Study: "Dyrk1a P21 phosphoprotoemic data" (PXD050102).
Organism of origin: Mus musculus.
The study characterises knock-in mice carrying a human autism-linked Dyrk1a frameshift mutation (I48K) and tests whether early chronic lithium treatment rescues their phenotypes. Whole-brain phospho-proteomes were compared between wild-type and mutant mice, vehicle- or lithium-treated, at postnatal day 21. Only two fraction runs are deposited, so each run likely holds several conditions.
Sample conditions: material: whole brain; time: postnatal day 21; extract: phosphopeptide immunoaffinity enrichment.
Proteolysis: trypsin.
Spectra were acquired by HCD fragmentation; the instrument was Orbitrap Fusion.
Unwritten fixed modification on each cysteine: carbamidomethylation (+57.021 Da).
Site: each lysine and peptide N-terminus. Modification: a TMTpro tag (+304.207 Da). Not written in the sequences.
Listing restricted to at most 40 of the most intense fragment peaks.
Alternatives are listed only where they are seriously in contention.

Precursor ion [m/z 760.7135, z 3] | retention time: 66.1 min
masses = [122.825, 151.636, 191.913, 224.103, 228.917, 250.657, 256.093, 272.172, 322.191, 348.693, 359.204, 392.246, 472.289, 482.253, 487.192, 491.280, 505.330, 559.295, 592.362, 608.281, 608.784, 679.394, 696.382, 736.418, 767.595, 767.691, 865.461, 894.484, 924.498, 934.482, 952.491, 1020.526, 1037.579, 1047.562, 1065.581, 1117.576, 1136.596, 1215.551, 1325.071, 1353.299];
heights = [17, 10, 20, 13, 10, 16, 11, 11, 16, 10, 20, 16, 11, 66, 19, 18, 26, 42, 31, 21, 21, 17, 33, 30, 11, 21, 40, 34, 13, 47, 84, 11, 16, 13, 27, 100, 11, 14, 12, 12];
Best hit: SLSSGESLPGS[Phospho]PTHSLSPR (prob. 98%)
PTMs: phosphorylation on S11
Elemental formula: C87[13C]7H156N25[15N]2O36P
Monoisotopic mass: 2279.1119 Da
Mass error: +2.9 ppm
Explained intensity: 78%
Backbone bonds with an ion: 13 of 18
Assigned peaks: 272.17 is y2+; 359.20 is y3+; 472.29 is y4+; 696.38 is y6+; 348.69 is y6++; 894.48 is y8+; 1215.55 is y11+; 608.28 is y11++; 392.25 is b1+; 505.33 is b2+; 592.36 is b3+; 679.39 is b4+; 736.42 is b5+; 865.46 is b6+; 952.49 is b7+; 1065.58 is b8+; 482.25 is y9-H3PO4++; 1020.53 is y10-H3PO4+; 1117.58 is y11-H3PO4+; 559.30 is y11-H3PO4++; 934.48 is b7-H2O+; 1047.56 is b8-H2O+; 924.50 is a7+; 1037.58 is a8+; 608.78 is y11++ M+1